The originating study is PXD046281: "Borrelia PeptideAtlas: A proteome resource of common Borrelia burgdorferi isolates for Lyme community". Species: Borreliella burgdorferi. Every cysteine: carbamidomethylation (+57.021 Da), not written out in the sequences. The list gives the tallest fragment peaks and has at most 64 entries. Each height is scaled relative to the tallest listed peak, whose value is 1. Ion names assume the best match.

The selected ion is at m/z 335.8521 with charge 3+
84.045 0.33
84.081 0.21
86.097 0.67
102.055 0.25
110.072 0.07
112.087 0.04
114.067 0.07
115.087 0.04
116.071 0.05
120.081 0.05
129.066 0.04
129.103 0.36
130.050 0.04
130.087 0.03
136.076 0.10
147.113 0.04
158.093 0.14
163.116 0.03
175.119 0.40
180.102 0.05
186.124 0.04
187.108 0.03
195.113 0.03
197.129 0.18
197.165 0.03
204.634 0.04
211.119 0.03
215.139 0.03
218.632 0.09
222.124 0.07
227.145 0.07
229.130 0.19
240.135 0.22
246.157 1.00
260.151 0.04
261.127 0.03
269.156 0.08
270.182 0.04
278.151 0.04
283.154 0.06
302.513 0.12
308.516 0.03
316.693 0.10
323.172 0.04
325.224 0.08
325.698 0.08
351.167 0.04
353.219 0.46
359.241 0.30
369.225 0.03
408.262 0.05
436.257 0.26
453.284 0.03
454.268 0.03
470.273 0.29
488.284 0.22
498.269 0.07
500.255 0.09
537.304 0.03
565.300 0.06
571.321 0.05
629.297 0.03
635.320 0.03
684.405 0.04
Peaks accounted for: 84.045 [imm(E-H2O)] | 84.081 [imm(K-NH3)] | 86.097 [imm(L/I)] | 102.055 [a1] | 112.087 [imm(R-NH3)] | 158.093 [y1-NH3] | 175.119 [y1] | 229.130 [y2-NH3] | 240.135 [b2-H2O] | 246.157 [y2] | 261.127 [LM(+15.99) internal] | 353.219 [b3-H2O] | 359.241 [y3] | 454.268 [b4-CH4SO] | 470.273 [y4-H2O] | 488.284 [y4] | 500.255 [b4-H2O] | 571.321 [y5-CH4SO] | 629.297 [b5-H2O] | 635.320 [y5] | 684.405 [y6-CH4SO]
Top candidate: EKLM(+15.99)EIAR, probability 0.99
Modified residues: oxidation on M4; Formula: C42H76N12O14S; Calculated monoisotopic mass: 1004.5325 Da; Intensity explained: 63%; Backbone bonds with an ion: 5 of 7; Observed mass: 1004.534 Da; Order taken from the database: E1-L3